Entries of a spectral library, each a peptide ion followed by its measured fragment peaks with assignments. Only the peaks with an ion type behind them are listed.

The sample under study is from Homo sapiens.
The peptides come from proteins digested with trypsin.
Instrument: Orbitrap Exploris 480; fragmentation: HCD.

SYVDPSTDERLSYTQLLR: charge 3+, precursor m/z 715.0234
136.075; 11.6 [imm. Y]
157.096; 1.1 [int. PS-CO]
173.127; 1.8 [int. LS-CO]
175.118; 8.2 [y1]
185.092; 1.8 [int. PS]
187.107; 1.9 [int. VD-CO]
199.179; 2.1 [int. LL-CO]
201.123; 2.0 [int. LS]
215.102; 1.8 [int. VD]
223.107; 73.4 [a2]
227.175; 1.3 [int. LL]
251.101; 30.7 [b2]
288.202; 1.1 [y2]
350.172; 2.0 [b3]
401.166; 1.3 [int. DPST]
465.192; 1.9 [b4]
575.342; 3.9 [y9^2+]
630.390; 1.5 [y5]
639.861; 19.0 [y10^2+]
697.376; 1.7 [y11^2+]
747.893; 2.6 [y12^2+]
791.410; 6.5 [y13^2+]
793.446; 1.1 [y6]
830.933; 4.9 [y14-H2O^2+]
831.429; 7.4 [y14-NH3^2+]
839.938; 100.0 [y14^2+]
880.478; 2.5 [y7]
888.457; 1.5 [y15-H2O^2+]
888.938; 2.4 [y15-NH3^2+]
897.452; 19.9 [y15^2+]
946.982; 13.9 [y16^2+]
993.563; 2.5 [y8]
ID confidence: 99%